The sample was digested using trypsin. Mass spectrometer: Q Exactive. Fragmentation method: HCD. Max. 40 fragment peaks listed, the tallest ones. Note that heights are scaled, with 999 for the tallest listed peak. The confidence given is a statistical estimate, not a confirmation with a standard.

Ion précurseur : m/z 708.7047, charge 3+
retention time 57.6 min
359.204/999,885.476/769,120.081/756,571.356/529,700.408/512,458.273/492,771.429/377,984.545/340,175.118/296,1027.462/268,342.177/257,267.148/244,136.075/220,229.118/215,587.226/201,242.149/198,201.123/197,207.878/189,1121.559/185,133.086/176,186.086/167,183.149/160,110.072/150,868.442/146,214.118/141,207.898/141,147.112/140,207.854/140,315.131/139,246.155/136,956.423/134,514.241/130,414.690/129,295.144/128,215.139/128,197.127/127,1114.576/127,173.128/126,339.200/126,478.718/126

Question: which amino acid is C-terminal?
R, arginine.

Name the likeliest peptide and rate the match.
1. LDGDADLQQALVNAELVPSR - 0.99

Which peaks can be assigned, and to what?
175.118 -> y1, 186.086 -> NA internal, 197.127 -> VP internal, 201.123 -> a2, 214.118 -> VN internal, 229.118 -> b2, 242.149 -> LQ internal, 315.131 -> NAE internal, 342.177 -> y3-NH3, 359.204 -> y3, 458.273 -> y4, 571.356 -> y5, 587.226 -> b6, 700.408 -> y6, 771.429 -> y7, 868.442 -> y8-NH3, 885.476 -> y8, 956.423 -> b9, 984.545 -> y9, 1027.462 -> b10

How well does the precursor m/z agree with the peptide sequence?
Calculated m/z 708.7026 implies an error of +3.0 ppm.

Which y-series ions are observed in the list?
y1, y3, y4, y5, y6, y7, y8 and y9.